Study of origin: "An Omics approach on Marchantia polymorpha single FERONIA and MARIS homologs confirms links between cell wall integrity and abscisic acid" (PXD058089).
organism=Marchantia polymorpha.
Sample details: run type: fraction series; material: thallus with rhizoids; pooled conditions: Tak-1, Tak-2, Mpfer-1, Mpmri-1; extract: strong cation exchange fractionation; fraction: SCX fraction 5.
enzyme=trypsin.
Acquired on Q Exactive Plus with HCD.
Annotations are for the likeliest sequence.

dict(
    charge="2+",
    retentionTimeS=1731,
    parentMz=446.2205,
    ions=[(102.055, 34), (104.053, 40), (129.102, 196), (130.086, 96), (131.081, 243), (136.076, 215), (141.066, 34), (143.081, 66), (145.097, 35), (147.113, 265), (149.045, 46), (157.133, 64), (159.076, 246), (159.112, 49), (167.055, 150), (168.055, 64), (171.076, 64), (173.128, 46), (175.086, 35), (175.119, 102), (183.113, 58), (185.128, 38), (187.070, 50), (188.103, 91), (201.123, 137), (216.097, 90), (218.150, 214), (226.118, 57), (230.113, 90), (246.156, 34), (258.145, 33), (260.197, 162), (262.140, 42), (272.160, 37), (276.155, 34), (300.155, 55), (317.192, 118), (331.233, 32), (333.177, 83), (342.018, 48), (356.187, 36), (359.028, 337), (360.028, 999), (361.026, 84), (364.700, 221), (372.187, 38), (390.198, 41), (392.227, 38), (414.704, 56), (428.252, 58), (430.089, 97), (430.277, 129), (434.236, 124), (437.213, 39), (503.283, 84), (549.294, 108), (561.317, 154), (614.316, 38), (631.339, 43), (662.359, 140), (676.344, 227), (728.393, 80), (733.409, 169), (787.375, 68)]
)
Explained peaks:
y(1)	175.12
y(2)	246.16
y(3)	317.19
y(4)	430.28
y(5)	561.32
y(6)	676.34
b(2)	216.10
a(2)	188.10
p-H2O^2	437.21
immonium M	104.05
Best candidate: NTDMLAAR [0.90]
Share of listed intensity explained: 15%; Bonds covered: 6 of 7; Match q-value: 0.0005; Measured neutral mass: 890.426 Da; Order taken from the database: N1-T2